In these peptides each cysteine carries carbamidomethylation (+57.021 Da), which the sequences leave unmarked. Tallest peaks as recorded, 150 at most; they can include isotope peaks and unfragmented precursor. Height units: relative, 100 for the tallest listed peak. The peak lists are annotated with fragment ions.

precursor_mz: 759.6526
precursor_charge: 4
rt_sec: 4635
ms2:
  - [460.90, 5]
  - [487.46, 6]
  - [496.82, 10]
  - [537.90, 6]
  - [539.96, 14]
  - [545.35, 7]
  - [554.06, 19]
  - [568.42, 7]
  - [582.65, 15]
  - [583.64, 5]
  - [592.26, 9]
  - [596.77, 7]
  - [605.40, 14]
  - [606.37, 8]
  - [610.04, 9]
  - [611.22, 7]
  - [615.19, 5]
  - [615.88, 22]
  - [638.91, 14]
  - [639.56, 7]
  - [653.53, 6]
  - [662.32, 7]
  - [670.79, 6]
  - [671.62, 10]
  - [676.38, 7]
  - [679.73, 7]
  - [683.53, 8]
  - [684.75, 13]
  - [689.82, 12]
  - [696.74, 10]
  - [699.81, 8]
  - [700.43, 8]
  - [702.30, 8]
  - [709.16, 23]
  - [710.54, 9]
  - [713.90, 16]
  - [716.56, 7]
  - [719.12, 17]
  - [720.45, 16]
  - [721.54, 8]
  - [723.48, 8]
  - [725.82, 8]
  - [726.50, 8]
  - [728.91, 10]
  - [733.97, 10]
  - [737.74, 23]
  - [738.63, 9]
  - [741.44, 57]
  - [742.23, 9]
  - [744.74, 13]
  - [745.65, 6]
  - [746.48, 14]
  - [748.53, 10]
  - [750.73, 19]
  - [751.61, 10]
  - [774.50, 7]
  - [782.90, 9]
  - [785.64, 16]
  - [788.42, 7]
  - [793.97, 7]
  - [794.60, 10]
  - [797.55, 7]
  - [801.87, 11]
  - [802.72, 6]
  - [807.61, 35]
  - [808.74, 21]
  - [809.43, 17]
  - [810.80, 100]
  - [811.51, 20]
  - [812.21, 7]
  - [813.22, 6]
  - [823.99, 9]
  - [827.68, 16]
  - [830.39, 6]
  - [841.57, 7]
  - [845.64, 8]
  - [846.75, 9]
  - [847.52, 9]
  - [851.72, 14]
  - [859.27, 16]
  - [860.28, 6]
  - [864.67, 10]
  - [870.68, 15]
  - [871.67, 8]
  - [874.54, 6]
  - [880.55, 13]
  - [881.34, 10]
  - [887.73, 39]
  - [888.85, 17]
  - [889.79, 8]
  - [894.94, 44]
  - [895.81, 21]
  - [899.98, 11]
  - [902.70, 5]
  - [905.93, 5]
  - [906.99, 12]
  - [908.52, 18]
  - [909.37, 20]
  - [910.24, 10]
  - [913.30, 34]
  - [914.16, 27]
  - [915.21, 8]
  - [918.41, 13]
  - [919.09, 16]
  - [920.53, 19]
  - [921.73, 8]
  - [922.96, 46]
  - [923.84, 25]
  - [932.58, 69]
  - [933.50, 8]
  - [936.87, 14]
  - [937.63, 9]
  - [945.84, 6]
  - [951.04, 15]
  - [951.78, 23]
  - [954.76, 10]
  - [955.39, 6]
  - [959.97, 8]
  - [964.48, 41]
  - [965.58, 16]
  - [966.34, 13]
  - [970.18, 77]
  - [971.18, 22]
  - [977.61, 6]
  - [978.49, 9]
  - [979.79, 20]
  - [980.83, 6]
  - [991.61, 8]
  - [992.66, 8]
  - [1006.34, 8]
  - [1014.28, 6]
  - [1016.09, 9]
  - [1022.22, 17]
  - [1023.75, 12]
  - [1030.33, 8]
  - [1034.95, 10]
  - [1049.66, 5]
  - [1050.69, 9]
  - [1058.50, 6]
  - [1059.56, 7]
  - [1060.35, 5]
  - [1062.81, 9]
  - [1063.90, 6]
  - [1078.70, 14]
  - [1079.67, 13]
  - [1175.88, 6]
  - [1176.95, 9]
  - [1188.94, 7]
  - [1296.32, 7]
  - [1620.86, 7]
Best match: no reliable match
Precursor neutral mass: 3034.581 Da

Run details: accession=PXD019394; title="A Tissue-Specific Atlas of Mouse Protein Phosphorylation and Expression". The material is from Mus musculus. Tissue protein extracts separated by SDS-PAGE (65 µg), gel slices digested in-gel with trypsin; phosphopeptides enriched by SCX fractionation and IMAC; LC-MS/MS on LTQ-Velos-Orbitrap. Sample conditions: run type: fraction series; material: brain; extract: whole proteome, in-gel tryptic digest; fraction: 12. Protease used: trypsin. Acquired with CID fragmentation. Fragment masses are of low resolution, good to about 0.5 m/z.